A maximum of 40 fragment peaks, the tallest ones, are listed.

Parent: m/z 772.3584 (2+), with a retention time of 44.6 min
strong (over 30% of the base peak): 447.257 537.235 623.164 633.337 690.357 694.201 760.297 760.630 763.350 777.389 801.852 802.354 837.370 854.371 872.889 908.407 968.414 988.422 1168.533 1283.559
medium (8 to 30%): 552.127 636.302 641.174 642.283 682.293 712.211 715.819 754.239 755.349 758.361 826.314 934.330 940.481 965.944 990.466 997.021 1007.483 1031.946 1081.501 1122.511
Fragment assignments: y4+ (537.235), y5+ (636.302), y6+ (854.371), y7+ (968.414), y8+ (1081.501), y9+ (1168.533), y10+ (1283.559), y10++ (642.283), y11++ (715.819), b7+ (908.407), b8+ (1007.483), b9+ (1122.511), b8-NH3+ (990.466), precursor-H2O++ (763.350)
Putative peptide: IFDSLNW[Dioxidation]VDQM[Oxidation]K
Estimated probability: 90%
Chemical formula: C68H102N16O23S; Calculated mass: 1542.7024 Da; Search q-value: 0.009; Protein: Pyruvate carboxylase (pycA, A0A0H3JRU9); Residues: 646-657; Taxon: Staphylococcus aureus; Residues the ladder does not order: Q10-K12

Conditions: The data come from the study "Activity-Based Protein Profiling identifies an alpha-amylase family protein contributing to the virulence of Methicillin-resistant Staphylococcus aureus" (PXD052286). Species of origin: Staphylococcus aureus. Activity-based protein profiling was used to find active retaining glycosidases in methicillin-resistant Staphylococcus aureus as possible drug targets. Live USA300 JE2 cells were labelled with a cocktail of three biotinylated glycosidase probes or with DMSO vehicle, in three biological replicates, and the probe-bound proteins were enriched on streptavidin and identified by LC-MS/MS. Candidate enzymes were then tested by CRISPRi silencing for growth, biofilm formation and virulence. The protease used was trypsin. Acquisition details: instrument LTQ Orbitrap, fragmentation CID.